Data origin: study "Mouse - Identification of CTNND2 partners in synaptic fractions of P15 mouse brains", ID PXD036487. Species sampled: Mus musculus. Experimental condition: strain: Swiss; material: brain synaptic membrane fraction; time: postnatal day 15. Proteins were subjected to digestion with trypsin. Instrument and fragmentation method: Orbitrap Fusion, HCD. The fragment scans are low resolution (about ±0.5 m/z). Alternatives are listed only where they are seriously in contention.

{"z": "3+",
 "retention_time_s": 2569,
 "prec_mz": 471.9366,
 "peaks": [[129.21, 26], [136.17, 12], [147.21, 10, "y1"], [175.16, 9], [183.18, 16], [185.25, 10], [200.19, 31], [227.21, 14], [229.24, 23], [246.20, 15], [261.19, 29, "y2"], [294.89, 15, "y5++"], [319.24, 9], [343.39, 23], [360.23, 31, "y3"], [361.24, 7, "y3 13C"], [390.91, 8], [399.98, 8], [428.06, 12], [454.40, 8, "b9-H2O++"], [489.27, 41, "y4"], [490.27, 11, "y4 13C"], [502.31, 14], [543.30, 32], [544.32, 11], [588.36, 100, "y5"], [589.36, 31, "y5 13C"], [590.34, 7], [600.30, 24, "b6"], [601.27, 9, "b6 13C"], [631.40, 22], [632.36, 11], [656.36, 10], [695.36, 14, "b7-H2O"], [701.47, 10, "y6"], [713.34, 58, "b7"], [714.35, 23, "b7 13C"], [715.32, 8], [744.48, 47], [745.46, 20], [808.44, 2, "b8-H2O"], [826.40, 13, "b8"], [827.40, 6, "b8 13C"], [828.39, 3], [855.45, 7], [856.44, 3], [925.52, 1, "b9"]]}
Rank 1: GLKEGDLIVEVNK, 0.99
Formula: C62H108N16O21; Calculated monoisotopic mass: 1412.7875 Da; Share of listed intensity explained: 52%; Bonds covered: 7 of 12; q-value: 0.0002; From protein: Membrane-associated guanylate kinase, WW and PDZ domain-containing protein 1 (Magi1, Q6RHR9); Position in protein: 671-683; Species: Mus musculus